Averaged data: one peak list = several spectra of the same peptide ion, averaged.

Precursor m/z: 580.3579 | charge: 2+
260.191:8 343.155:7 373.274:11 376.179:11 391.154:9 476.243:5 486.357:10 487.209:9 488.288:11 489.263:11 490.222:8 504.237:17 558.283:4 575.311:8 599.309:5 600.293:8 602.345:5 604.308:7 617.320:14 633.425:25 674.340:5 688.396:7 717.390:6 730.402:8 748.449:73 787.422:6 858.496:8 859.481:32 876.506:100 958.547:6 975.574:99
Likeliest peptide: AIVQDFLILK (confidence 0.99)
Molecular formula: C56H94N12O14; Theoretical neutral mass: 1158.7012 Da; Bonds covered: 7 of 9
Assignments:
260.19 → y2 +LK
373.27 → y3 +I
486.36 → y4 +L
633.43 → y5 +F
748.45 → y6 +D
876.51 → y7 +Q
975.57 → y8 +V
488.29 → y8^2+
674.34 → b6
787.42 → b7 +L
858.50 → y7-H2O
859.48 → y7-NH3
958.55 → y8-NH3
343.16 → internal-VQD
376.18 → internal-DFL
391.15 → internal-QDF
489.26 → internal-DFLI
490.22 → internal-VQDF
504.24 → internal-QDFL

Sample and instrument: The sample comes from Zea mays. The technique used to fragment the peptides was CID.